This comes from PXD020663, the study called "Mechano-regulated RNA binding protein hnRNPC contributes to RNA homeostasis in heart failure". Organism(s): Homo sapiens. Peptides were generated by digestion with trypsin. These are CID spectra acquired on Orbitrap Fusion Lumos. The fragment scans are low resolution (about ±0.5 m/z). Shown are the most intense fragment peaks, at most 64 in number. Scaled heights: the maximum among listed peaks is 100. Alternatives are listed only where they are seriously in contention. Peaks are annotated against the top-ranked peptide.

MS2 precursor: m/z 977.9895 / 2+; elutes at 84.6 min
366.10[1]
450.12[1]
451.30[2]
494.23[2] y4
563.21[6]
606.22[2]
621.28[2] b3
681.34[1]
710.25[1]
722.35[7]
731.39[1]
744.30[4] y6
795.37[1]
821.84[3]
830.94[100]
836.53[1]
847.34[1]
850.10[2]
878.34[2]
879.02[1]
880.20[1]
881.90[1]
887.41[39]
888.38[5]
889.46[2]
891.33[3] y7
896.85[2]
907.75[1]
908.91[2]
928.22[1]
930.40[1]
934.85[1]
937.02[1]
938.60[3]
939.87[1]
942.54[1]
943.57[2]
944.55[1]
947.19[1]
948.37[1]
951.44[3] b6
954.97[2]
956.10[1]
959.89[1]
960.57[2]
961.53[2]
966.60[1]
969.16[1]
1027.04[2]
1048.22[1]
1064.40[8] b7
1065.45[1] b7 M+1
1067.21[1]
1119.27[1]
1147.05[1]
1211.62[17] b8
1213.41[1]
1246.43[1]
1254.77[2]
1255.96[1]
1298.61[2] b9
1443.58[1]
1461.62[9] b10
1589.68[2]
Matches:
  (tmtpro)-SQTSQDLFSYQALY	near certain, 99%
Modified residues: a TMTpro tag on the N-terminus
Molecular formula: C82[13C]7H132N18[15N]2O29
Theoretical neutral mass: 1953.9645 Da
Precursor error: -0.0 ppm
Intensity explained: 18%
Bond coverage: 6 of 13
Measured neutral mass: 1953.964 Da
Peptide ends: one end was not made by the enzyme
Order not fixed by the main ion series: S1-T3, S4-D6, Q11-Y14